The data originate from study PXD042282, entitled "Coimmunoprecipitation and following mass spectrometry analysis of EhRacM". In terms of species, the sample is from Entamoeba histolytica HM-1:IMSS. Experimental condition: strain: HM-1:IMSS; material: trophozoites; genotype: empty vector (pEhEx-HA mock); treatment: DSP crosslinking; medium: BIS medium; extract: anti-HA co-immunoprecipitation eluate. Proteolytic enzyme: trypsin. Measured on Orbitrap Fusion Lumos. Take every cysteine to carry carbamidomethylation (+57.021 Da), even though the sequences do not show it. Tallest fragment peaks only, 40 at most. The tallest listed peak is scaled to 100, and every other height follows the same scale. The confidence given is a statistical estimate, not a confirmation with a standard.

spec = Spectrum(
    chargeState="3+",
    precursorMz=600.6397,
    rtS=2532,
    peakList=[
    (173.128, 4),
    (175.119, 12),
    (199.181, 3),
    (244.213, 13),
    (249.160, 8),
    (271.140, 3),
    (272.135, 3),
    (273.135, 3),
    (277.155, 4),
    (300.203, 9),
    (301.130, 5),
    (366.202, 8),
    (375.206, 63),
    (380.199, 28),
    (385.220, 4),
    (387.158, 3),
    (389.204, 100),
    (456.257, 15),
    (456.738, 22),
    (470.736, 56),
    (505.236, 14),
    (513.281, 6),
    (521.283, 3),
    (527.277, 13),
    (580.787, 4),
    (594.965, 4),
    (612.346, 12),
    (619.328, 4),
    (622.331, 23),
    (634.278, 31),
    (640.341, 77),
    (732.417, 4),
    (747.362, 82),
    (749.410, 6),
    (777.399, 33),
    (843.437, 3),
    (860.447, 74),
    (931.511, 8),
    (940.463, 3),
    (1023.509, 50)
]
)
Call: RVEAPSHYIIEDTNR
Assignment confidence: 99%
Molecular formula: C77H122N24O26 | Error: +0.6 ppm | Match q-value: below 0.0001 | Protein match: TNase-like domain-containing protein (EHI_005150, C4M0A8) | Residues: 193-207
Fragment ions:
ion	m/z
y(1)	175.119
y(2)-NH3	272.135
int. HY-CO	273.135
b(5)²⁺	277.155
int. HY	301.130
b(7)-H2O²⁺	380.199
b(3)	385.220
b(7)²⁺	389.204
b(4)	456.257
b(8)²⁺	470.736
y(4)	505.236
b(9)²⁺	527.277
y(9)²⁺	580.787
prec-NH3³⁺	594.965
a(6)	612.346
b(6)-H2O	622.331
y(5)	634.278
b(6)	640.341
y(6)	747.362
a(7)	749.410
b(7)	777.399
y(7)	860.447
b(8)	940.463
y(8)	1023.509
Probably co-isolated: AAQAQIEEITK (2+, m/z 601.32): b(3) 271.140, y(5) 619.328, y(6) 732.417, y(8) 931.511